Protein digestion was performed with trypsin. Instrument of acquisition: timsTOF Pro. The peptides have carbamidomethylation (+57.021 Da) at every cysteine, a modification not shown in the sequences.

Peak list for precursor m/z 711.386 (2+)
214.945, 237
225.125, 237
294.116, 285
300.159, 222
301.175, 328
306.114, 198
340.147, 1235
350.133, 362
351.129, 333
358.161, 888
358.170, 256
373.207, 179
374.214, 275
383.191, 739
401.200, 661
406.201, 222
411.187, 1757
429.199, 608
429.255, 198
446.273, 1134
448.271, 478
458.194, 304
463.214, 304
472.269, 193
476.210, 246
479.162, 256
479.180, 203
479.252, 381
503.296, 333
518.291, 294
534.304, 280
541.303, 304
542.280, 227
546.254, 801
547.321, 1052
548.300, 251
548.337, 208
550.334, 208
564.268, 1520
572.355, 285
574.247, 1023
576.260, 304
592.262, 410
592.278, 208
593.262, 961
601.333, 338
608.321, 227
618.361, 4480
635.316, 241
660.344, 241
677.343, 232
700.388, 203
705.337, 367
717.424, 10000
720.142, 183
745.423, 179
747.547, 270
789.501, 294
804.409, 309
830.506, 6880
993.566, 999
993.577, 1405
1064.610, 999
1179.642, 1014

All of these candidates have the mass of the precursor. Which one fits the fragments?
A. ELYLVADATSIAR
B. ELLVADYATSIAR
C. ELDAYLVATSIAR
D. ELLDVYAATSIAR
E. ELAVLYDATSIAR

Option C.

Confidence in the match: 99%
Interpreted peaks:
225.125: b2-H2O
301.175: y6-NH3 2+
340.147: b3-H2O
350.133: int DAY
358.161: b3
373.207: int ATSI
401.200: a4
411.187: b4-H2O
429.199: b4
446.273: y4
547.321: y5
564.268: a5
574.247: b5-H2O
592.262: b5
601.333: y6-NH3
618.361: y6
700.388: y7-NH3
705.337: b6
717.424: y7
804.409: b7
830.506: y8
993.577: y9
1064.610: y10
1179.642: y11